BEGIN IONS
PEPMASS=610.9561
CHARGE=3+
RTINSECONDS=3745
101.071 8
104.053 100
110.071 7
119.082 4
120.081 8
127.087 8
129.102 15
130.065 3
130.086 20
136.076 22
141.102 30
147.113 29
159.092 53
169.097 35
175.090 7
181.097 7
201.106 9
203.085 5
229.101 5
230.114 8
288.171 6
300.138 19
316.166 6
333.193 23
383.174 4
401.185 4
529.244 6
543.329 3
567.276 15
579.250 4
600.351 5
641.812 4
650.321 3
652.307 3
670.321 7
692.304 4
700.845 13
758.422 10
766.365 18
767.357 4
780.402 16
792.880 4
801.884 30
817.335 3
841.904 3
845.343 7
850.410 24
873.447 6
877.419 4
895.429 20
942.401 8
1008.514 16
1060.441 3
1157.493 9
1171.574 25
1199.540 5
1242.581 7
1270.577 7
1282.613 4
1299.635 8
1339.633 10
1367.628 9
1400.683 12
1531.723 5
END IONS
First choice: MPAMTQYIDGTGPLWK plus a sodium ion in place of a proton (+21.982 Da), site not determined (high, 90%)
Observed mass: 1829.846 Da
Fragment annotation:
imm. M: 104.053
imm. W: 159.092
int PA: 169.097
int PA-CO: 141.102
y14++: 801.884
y1: 147.113
y10: 1171.574
y15++: 850.410
y2: 333.193
imm. Y: 136.076
y1-NH3: 130.086
y8: 895.429
b3: 300.138
y13++: 766.365
y9: 1008.514
y1-H2O: 129.102
y15+++: 567.276
y12++: 700.845
y12: 1400.683
y7: 758.422
a2: 201.106
y11: 1299.635
int TQ: 230.114
imm. Q: 101.071
int AM-CO: 175.090
int PAMTQ: 529.244
y2-NH3: 316.166
b2: 229.101
int AM: 203.085
y5: 600.351
y13: 1531.723
y11-NH3: 1282.613
int PAMTQY: 692.304
y11-NH3++: 641.812
int PAMT: 401.185
y14-H2O++: 792.880
y8-H2O: 877.419
y4: 543.329
y15-NH3++: 841.904
y11++: 650.321

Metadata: enzyme=trypsin. Precursor fragmentation: HCD.